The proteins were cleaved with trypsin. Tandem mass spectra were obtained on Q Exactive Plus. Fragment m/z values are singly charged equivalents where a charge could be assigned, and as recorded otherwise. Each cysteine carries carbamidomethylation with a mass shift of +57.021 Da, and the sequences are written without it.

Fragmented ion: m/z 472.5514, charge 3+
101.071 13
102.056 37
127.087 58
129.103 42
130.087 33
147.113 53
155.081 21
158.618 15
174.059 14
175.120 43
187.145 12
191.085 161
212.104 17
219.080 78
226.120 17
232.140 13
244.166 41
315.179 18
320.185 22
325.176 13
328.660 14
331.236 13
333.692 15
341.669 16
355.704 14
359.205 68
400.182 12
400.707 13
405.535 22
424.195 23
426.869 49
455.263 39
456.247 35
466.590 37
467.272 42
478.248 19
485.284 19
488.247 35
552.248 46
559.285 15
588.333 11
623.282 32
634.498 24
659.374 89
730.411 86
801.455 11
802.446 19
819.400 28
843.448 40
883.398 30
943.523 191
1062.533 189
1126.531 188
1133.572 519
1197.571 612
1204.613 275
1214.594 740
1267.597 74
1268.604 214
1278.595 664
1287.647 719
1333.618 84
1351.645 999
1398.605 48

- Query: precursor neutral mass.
  It is 1414.632 Da, since (m/z − 1.00728) × 3 gives that value.

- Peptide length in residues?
  It has 12 residues.

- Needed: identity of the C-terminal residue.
  R = arginine.

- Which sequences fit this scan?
  M[+15.9949]AASRPYAETM[+15.9949]R (confidence 99%)

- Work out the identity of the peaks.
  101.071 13 ?
102.056 37 E immonium
127.087 58 ?
129.103 42 ?
130.087 33 ?
147.113 53 ?
155.081 21 b2-CH4SO
158.618 15 ?
174.059 14 ?
175.120 43 y1
187.145 12 ?
191.085 161 a2
212.104 17 y3^2+
219.080 78 b2
226.120 17 b3-CH4SO
232.140 13 ?
244.166 41 ?
315.179 18 int(ASR)
320.185 22 ?
325.176 13 ?
328.660 14 ?
331.236 13 ?
333.692 15 ?
341.669 16 ?
355.704 14 ?
359.205 68 y3-CH4SO
400.182 12 ?
400.707 13 ?
405.535 22 ?
424.195 23 b8-NH3^2+
426.869 49 ?
455.263 39 ?
456.247 35 ?
466.590 37 ?
467.272 42 ?
478.248 19 ?
485.284 19 ?
488.247 35 y4-CH4SO
552.248 46 y4
559.285 15 y5-CH4SO
588.333 11 ?
623.282 32 y5
634.498 24 ?
659.374 89 ?
730.411 86 ?
801.455 11 ?
802.446 19 ?
819.400 28 y7-CH4SO
843.448 40 ?
883.398 30 y7
943.523 191 ?
1062.533 189 y9-CH4SO
1126.531 188 y9
1133.572 519 y10-CH4SO
1197.571 612 y10
1204.613 275 y11-CH4SO
1214.594 740 ?
1267.597 74 ?
1268.604 214 y11
1278.595 664 ?
1287.647 719 ?
1333.618 84 ?
1351.645 999 ?
1398.605 48 ?